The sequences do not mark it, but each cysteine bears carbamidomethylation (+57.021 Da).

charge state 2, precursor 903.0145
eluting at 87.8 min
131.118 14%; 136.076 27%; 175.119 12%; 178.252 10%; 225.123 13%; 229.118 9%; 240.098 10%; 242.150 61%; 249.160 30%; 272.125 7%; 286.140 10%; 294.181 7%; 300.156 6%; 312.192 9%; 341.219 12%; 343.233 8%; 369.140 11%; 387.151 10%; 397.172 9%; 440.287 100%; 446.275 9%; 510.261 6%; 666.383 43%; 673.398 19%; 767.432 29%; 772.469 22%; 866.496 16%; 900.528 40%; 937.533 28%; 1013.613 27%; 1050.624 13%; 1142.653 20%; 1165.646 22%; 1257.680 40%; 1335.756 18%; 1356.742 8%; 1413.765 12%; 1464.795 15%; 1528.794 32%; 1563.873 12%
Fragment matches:
ion	m/z
y3 +PVK	343.23
y4 +P	440.29
y6 +PE	666.38
y7 +T	767.43
y8 +V	866.50
y9 +A	937.53
y10 +I	1050.62
y11 +D	1165.65
y13 +GL	1335.76
y14 +E	1464.80
y15 +V	1563.87
b2 +LQ	242.15
b3 +V	341.22
b2-NH3	225.12
b5-NH3	510.26
int(VE)	229.12
int(VEG)	286.14
int(PPV)	294.18
int(EGL)	300.16
Candidate: LQVEGLDIAVTPEPPVK
Confidence in the match: high, 90%
Modified residues: none | Precursor error: +9.0 ppm | Intensity explained: 53% | Backbone bonds with an ion: 11 of 16 | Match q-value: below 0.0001 | Measured neutral mass: 1804.014 Da | Order not fixed by the main ion series: L1-Q2, G5-L6, P12-E13, P15-K17

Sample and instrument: Taxonomy: Moorella thermoacetica ATCC 39073. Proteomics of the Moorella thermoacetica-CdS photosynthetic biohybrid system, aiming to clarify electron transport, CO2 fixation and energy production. Experimental condition: strain: ATCC 39073. Enzyme: trypsin. Precursors were fragmented using HCD; instrument: Orbitrap Fusion Lumos.